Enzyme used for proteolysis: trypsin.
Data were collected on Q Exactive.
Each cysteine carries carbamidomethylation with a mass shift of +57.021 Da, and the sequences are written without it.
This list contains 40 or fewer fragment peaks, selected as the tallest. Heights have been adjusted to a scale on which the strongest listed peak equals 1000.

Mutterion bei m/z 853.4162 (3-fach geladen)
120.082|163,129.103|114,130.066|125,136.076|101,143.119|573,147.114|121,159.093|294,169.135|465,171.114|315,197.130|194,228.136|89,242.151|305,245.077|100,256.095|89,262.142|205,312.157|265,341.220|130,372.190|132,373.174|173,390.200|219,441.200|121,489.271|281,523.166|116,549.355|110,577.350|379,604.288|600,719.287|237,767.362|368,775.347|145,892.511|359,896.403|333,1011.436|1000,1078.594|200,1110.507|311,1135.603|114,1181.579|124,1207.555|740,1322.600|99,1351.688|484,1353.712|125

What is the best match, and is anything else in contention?
1) GIAVVHPAFWGTDPVDEYDVQDK	99%

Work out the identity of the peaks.
1011.436: y8
1207.555: y10
143.119: a2
1351.688: b13
169.135: internal PV-CO
577.350: b6
767.362: y6
892.511: b9
896.403: y7
171.114: b2
1110.507: y9
242.151: b3
159.093: W immonium
489.271: y4
312.157: internal DPV
390.200: y3
262.142: y2
1078.594: b10
197.130: internal PV
373.174: y3-NH3
120.082: F immonium
372.190: y3-H2O
341.220: b4
441.200: internal PVDE
147.114: y1
129.103: y1-H2O
1135.603: b11
549.355: a6
136.076: Y immonium
245.077: internal DE
1322.600: y11
228.136: internal VQ

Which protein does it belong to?
Probable carboxylesterase 5 (CXE5, Q9FX94), residues 188 to 210 (shared; other genes: 2).